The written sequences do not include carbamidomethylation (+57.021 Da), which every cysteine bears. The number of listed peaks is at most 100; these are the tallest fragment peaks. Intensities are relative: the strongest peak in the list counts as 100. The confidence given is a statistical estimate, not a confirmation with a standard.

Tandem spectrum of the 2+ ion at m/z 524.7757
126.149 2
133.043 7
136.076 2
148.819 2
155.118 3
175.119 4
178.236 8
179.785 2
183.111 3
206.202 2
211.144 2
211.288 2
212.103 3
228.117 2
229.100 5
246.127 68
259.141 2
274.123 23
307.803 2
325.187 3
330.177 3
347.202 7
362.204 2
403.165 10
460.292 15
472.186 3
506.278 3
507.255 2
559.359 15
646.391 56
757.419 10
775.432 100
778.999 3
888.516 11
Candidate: CLESVIATR (99%)
Theoretical neutral mass: 1047.5383 Da
Mass error: -1.4 ppm
Share of listed intensity explained: 87%
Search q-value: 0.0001
Observed mass: 1047.537 Da
Identified fragments:
  133.04 a1
  175.12 y1
  246.13 a2
  259.14 y2-NH3
  274.12 b2
  330.18 y3-NH3
  347.20 y3
  403.17 b3
  460.29 y4
  472.19 b4-H2O
  559.36 y5
  646.39 y6
  757.42 y7-H2O
  775.43 y7
  888.52 y8

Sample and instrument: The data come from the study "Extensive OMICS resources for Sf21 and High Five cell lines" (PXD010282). Species in the dataset: Spodoptera frugiperda and Trichoplusia ni. Experimental condition: strain: High Five; material: cells; extract: tryptic peptides, high pH reversed-phase prefractionated; method: MaxQuant Andromeda peak list, HCD FTMS. The proteins underwent trypsin digestion. Multiply charged fragments may be listed at their singly charged m/z, since the data were charge-deconvoluted.